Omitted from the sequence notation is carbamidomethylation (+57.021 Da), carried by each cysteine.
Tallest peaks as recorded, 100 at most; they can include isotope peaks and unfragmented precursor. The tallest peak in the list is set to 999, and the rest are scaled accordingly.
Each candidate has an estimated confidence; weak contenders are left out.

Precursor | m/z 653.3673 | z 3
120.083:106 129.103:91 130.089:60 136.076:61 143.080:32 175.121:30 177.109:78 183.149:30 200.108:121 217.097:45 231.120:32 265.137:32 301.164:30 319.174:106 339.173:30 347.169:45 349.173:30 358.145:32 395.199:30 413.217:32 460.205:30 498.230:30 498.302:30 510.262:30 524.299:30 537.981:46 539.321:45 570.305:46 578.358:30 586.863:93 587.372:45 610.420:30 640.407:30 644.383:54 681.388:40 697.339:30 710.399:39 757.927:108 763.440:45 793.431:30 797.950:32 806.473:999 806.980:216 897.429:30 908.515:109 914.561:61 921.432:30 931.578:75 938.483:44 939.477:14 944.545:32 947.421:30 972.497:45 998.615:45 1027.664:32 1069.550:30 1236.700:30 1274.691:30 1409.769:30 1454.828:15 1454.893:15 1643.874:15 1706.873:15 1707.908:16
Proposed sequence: AAGFPLNDQLFQLIVRR - probable
Modifications: none | Monoisotopic mass: 1957.0898 Da | Error: -4.9 ppm | Matched intensity: 54% | Observed mass: 1957.080 Da | Residues the ladder does not order: G3-F4, L6-N7, Q9-L10, F11-R16
Fragment assignments:
806.473  y13^2
806.980  y13^2 iso1
908.515  y15^2
757.927  y12^2
120.083  imm(F)
319.174  a4
586.863  y9^2
931.578  y7
914.561  y7-17
644.383  y10^2
347.169  b4
143.080  b2
797.950  y13-17^2
175.121  y1
578.358  y9-17^2

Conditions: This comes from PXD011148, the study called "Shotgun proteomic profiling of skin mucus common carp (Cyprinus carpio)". Biological source: Cyprinus carpio. Enzyme: trypsin. The experiment used TripleTOF 5600 as its mass spectrometer.